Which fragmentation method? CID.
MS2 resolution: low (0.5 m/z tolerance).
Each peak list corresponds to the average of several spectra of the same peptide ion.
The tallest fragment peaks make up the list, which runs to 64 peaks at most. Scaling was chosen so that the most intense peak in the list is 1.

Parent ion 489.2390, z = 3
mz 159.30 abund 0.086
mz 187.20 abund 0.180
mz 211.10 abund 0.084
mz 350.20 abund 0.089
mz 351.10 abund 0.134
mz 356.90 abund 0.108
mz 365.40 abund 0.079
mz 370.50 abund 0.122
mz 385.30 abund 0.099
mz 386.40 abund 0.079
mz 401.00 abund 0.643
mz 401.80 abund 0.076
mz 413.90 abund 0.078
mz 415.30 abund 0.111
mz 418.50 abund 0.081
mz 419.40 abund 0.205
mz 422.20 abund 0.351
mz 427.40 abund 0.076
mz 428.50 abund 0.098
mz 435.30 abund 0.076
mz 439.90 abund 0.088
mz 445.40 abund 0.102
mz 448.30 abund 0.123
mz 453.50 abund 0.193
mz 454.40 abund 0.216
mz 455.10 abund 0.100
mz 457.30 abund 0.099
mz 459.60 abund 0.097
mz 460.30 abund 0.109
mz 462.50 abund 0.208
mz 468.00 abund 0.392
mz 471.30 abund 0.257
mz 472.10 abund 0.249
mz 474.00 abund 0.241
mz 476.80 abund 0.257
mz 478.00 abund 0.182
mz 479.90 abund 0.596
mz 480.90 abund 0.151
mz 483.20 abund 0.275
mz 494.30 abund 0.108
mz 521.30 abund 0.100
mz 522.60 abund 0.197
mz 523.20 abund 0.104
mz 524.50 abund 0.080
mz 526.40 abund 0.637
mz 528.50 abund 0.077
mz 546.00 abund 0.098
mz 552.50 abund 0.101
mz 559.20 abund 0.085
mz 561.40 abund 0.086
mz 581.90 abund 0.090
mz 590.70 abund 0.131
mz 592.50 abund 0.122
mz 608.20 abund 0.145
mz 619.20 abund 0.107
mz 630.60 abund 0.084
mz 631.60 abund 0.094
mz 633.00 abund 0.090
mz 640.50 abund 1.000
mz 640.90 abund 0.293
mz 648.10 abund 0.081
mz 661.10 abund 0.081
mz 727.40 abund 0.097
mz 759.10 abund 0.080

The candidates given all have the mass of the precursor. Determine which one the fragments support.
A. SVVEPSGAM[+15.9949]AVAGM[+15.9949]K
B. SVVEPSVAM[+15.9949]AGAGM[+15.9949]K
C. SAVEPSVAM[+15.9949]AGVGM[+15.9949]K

Final answer: A, SVVEPSGAM[+15.9949]AVAGM[+15.9949]K. Compare the matched b and y ions: 12 for A, 8 for B and 3 for C.

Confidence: very strong
Ion assignments: b2 187.20; y3 351.10; y7++ 370.50; b4 415.30; y4 422.20; b5-H2O 494.30; y5 521.30; y11++ 526.40; y12++ 590.70; y6 592.50; y13++ 640.50; b8 727.40